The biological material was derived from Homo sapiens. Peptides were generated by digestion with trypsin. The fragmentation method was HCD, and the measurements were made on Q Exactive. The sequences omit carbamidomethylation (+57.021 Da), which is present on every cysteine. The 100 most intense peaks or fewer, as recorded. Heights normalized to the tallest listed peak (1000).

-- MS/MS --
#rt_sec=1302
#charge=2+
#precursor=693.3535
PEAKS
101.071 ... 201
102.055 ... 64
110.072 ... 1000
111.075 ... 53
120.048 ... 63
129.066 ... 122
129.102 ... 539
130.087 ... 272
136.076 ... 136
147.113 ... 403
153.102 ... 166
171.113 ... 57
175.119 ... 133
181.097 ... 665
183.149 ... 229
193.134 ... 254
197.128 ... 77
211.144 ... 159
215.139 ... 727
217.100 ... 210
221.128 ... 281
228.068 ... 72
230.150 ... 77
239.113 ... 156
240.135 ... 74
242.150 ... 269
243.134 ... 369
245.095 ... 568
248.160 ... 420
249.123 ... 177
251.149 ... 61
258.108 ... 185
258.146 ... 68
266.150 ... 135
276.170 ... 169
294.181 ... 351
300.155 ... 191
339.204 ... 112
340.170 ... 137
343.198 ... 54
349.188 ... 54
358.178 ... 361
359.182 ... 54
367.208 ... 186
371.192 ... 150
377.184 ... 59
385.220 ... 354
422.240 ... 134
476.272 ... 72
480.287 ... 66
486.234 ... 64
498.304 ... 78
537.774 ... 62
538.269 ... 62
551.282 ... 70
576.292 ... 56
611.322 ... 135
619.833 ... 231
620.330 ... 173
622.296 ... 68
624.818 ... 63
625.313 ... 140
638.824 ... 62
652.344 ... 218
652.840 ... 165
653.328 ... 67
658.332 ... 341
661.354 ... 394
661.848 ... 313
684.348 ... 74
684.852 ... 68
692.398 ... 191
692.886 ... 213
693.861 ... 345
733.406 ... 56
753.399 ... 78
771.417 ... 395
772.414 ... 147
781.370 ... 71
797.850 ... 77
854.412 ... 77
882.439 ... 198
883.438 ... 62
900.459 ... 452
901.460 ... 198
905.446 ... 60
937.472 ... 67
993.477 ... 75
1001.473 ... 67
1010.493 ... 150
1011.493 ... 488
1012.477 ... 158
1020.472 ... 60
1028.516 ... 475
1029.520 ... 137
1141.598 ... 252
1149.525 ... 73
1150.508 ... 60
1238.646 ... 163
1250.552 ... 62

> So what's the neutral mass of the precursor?
That works out to 1384.692 Da: (m/z − 1.00728) × 2.

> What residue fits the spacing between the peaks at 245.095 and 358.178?
The spacing of 113.083 matches leucine or isoleucine (L/I), whose residue mass is 113.084.

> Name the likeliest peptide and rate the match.
#1 M(+15.99)PLQELCLHTK (almost certain)

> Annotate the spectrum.
ion	m/z
y1	147.113
y2	248.160
y3	385.220
y4	498.304
y5	658.332
y6	771.417
y7	900.459
y8	1028.516
y9	1141.598
y10	1238.646
y10^2+	619.833
b2	245.095
b3	358.178
b4	486.234
b8	1001.473
y1-H2O	129.102
y1-NH3	130.087
y2-H2O	230.150
y3-H2O	367.208
y4-H2O	480.287
y6-H2O	753.399
y7-H2O	882.439
y8-H2O	1010.493
y8-NH3	1011.493
y10-NH3^2+	611.322
b2-CH4SO	181.097
b3-CH4SO	294.181
b3-H2O	340.170
b4-CH4SO	422.240
b5-CH4SO	551.282
a1	120.048
a2	217.100
precursor-H2O^2+	684.348
PL-CO internal	183.149
PL internal	211.144
EL-CO internal	215.139
HT internal	239.113
LQ internal	242.150
EL internal	243.134
LH internal	251.149
QE internal	258.108
PLQ internal	339.204
LQE internal	371.192
imm Q	101.071
imm E	102.055
imm H	110.072
imm H iso1	111.075
b3 iso1	359.182
y10^2+ iso1	620.330
precursor-H2O^2+ iso1	684.852
y6 iso1	772.414
y7-H2O iso1	883.438
y7 iso1	901.460
y8 iso1	1029.520

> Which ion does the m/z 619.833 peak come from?
The peak at m/z 619.833 is y10^2+: the last 10 residues (PLQELCLHTK), charge 2+.